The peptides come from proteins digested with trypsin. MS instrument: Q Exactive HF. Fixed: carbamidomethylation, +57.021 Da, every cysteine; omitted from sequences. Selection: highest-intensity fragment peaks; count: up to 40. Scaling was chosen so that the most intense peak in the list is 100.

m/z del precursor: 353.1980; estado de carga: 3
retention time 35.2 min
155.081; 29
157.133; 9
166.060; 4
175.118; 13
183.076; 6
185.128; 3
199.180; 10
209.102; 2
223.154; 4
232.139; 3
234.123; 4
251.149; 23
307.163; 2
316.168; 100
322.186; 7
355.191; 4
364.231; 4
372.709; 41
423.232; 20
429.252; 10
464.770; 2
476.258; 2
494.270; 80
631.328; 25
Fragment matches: 175.118 [y1 +R]; 322.186 [y2 +F]; 423.232 [y3 +T]; 494.270 [y4 +A]; 631.328 [y5 +H]; 316.168 [y5++]; 372.709 [y6++ +L]; 429.252 [y7++ +L]; 464.770 [y8++ +A]; 476.258 [y4-H2O]; 307.163 [y5-H2O++]; 183.076 [b2-H2O]; 157.133 [int AL-CO]; 185.128 [int AL]; 209.102 [int HA]; 223.154 [int LH-CO]; 251.149 [int LH]; 364.231 [int LLH]
Potential peptides:
1. EALLHATFR, 0.99
Calculated monoisotopic mass: 1056.5716 Da | Precursor error: +0.5 ppm | Share of listed intensity explained: 87% | Neutral mass: 1056.572 Da | Order taken from the database: none